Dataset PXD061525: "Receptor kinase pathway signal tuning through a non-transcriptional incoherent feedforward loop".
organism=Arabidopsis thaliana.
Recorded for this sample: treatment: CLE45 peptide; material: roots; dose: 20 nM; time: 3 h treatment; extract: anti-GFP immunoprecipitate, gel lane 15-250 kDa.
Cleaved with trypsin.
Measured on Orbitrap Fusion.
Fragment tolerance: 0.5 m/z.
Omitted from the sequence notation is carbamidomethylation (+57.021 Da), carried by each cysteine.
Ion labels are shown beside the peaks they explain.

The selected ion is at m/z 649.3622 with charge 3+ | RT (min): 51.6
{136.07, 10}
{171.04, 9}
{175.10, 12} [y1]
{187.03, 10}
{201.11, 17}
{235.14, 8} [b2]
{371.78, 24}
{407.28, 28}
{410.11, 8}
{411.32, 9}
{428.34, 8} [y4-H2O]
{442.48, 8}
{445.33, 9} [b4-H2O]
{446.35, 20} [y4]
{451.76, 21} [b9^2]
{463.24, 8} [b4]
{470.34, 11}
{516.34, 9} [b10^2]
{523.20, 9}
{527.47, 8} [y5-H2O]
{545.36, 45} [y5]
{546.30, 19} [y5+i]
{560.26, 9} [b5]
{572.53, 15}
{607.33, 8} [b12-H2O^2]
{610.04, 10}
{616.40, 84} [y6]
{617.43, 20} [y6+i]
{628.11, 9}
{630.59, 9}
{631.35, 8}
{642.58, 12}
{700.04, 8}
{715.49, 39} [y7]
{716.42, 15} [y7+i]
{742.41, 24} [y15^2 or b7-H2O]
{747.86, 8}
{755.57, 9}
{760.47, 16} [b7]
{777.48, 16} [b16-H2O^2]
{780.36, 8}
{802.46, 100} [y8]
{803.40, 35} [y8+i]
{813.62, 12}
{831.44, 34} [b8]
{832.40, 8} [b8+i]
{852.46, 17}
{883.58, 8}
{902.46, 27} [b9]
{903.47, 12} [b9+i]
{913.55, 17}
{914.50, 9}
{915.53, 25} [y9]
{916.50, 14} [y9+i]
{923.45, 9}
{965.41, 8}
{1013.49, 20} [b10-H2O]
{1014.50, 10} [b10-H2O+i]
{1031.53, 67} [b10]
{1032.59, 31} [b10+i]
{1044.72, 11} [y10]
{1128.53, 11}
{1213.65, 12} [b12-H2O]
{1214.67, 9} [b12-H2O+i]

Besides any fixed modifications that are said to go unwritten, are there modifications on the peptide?
No, none.

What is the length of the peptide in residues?
19 amino acid residues.

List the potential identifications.
HPLDPLSAAEISVAVATVR
How sure: confident, 99%